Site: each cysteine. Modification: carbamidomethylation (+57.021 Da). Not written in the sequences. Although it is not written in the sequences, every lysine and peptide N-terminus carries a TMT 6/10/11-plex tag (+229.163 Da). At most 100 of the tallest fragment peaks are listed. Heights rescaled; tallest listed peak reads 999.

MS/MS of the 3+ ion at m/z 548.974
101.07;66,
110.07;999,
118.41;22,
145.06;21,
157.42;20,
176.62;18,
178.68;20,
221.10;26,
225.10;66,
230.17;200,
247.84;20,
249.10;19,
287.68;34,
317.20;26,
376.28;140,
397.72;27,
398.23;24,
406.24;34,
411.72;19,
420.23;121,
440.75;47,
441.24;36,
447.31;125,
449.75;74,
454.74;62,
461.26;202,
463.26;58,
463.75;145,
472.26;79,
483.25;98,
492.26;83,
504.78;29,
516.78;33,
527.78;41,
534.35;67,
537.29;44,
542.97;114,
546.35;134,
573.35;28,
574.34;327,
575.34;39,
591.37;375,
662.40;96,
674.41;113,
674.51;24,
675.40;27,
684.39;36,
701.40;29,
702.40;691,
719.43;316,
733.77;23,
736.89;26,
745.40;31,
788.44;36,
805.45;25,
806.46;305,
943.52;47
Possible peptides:
  SSGLQHSGAGSAK - 99%
Formula: C63[13C]8H119N19[15N]2O23
Monoisotopic mass: 1643.8997 Da
Share of listed intensity explained: 88%
Protein: Lamin-A (LMNA, P13648)
Position in protein: 400-412
Taxon: Gallus gallus
Precursor neutral mass: 1643.900 Da
Order not fixed by the main ion series: S2-G3
Identified fragments:
imm Q: 101.07
imm H: 110.07
SG internal: 145.06
HS internal: 225.10
tag ion: 230.17
y4-NH3²⁺: 287.68
b1: 317.20
y1: 376.28
b6-NH3²⁺: 411.72
b6²⁺: 420.23
y2: 447.31
b7-H2O²⁺: 454.74
b3: 461.26
y8-H2O²⁺: 463.26
b7²⁺: 463.75
y8²⁺: 472.26
b8-H2O²⁺: 483.25
b8²⁺: 492.26
b9²⁺: 527.78
y3: 534.35
p-H2O³⁺: 542.97
a4: 546.35
b4: 574.34
y4: 591.37
y5: 662.40
a5: 674.41
b5-H2O: 684.39
b5: 702.40
y6: 719.43
y7-H2O: 788.44
y7: 806.46
y8: 943.52

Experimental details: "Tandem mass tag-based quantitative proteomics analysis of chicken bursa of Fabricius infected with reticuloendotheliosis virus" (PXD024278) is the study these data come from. Species sampled: Gallus gallus. Sample details: strain: specific-pathogen-free chicken; material: bursa of Fabricius; fraction: 5. Enzyme used for proteolysis: trypsin. Mass spectrometer Q Exactive Plus, fragmentation HCD.